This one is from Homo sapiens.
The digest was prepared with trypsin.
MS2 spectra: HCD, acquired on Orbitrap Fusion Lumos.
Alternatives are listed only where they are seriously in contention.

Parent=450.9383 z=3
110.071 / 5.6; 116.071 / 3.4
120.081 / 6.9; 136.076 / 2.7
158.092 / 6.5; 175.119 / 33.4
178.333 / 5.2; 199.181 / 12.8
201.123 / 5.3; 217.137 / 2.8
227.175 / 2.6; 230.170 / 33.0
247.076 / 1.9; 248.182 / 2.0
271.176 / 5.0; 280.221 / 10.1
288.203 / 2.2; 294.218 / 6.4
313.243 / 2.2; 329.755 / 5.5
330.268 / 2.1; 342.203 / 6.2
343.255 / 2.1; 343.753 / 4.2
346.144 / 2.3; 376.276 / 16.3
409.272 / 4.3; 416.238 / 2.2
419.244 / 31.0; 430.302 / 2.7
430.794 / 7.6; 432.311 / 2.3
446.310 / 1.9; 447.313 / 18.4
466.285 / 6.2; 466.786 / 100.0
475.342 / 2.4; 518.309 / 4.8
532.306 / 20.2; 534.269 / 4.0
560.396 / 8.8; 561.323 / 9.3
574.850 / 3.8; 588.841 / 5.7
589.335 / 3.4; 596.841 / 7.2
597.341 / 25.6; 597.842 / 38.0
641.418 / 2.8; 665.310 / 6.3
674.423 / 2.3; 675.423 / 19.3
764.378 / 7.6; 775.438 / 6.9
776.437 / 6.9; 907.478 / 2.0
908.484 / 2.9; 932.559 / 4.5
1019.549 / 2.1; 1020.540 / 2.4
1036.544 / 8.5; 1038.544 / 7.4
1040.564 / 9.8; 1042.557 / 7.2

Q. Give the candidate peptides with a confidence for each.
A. [TMT6plex]-K[TMT6plex]VMDMIR
Confidence: almost certain, 99%
Next best: none close

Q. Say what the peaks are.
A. 175.119 is y1, 288.203 is y2, 419.244 is y3, 534.269 is y4, 665.310 is y5, 764.378 is y6, 294.218 is b1 2+, 343.753 is b2 2+, 409.272 is b3 2+, 932.559 is b4, 466.786 is b4 2+, 532.306 is b5 2+, 158.092 is y1-NH3, 271.176 is y2-NH3, 247.076 is internal MD, 346.144 is internal VMD, 230.170 is tag ion

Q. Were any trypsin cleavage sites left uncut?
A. Yes, 1; the enzyme did not cut after K1.

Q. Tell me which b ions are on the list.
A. b1, b2, b3, b4 and b5.

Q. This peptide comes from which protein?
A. Vacuolar protein sorting-associated protein 11 homolog (VPS11, Q9H270), residues 866 to 872.

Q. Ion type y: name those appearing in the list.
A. y1, y2, y3, y4, y5 and y6.